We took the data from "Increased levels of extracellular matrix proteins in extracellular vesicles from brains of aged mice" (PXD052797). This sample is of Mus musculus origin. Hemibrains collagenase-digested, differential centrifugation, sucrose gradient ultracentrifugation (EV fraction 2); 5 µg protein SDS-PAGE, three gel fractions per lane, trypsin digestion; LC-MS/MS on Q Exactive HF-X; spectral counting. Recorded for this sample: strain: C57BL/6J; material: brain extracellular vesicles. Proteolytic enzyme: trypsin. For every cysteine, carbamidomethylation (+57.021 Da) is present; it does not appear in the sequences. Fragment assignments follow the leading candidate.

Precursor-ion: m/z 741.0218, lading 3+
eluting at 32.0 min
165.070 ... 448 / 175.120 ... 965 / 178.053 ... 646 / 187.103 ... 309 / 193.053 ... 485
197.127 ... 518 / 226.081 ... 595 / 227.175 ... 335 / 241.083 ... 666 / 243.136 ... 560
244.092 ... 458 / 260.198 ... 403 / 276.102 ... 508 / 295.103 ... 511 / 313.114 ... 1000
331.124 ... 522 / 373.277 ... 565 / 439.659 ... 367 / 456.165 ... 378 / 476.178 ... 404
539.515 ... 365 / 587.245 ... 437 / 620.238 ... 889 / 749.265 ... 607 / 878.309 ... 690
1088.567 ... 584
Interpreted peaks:
- y2, 260.20
- b2, 276.10
- y3, 373.28
- b5, 620.24
- b6, 749.27
- b7, 878.31
- y9, 1088.57
Sequence: M(+15.99)QSQEEEAAITEQDLELIK, high
Chemical formula: C92H153N23O38S
Calculated monoisotopic mass: 2220.0468 Da
Share of listed intensity explained: 30%
Bond coverage: 7 of 18
Protein's organism: Mus musculus
Neutral mass: 2220.044 Da
Peptide ends: one end was not made by the enzyme
Residues the ladder does not order: M1-Q2, S3-E5, A8-I10, T11-E16, I18-K19